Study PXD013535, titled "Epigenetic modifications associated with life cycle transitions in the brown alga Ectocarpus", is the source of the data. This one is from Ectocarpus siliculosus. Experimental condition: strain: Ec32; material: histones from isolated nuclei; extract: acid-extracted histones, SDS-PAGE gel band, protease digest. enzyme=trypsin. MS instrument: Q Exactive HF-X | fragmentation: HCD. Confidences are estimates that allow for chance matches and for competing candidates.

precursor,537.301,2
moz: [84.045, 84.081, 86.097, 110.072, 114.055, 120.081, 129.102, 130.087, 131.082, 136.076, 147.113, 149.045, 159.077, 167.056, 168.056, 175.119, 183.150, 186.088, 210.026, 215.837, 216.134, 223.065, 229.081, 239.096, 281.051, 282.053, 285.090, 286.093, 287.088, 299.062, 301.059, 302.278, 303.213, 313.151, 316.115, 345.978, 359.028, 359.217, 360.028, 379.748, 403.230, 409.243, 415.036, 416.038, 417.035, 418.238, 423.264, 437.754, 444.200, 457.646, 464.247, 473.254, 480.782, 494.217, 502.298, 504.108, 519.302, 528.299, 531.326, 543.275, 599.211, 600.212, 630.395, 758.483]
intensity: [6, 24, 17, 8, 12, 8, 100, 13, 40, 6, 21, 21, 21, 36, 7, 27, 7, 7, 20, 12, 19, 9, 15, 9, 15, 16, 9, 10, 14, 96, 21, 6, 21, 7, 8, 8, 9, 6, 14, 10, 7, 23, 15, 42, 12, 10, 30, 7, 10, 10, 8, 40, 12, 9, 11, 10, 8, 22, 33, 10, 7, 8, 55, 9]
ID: [Acetyl]-ADSKVIDRK - 99%
PTMs: acetylation on the N-terminus; Theoretical neutral mass: 1072.5877 Da; Intensity explained: 39%; Bonds covered: 8 of 8; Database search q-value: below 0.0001; Order not shown by the fragments: none
Assigned peaks: y1 at 147.113 | y2 at 303.213 | y3 at 418.238 | y4 at 531.326 | y5 at 630.395 | y6 at 758.483 | y6++ at 379.748 | y7++ at 423.264 | y8++ at 480.782 | b1 at 114.055 | b2 at 229.081 | b3 at 316.115 | b4 at 444.200 | b5 at 543.275 | b8++ at 464.247 | y1-H2O at 129.102 | y1-NH3 at 130.087 | precursor-H2O++ at 528.299 | imm K-NH3 at 84.081 | imm L/I at 86.097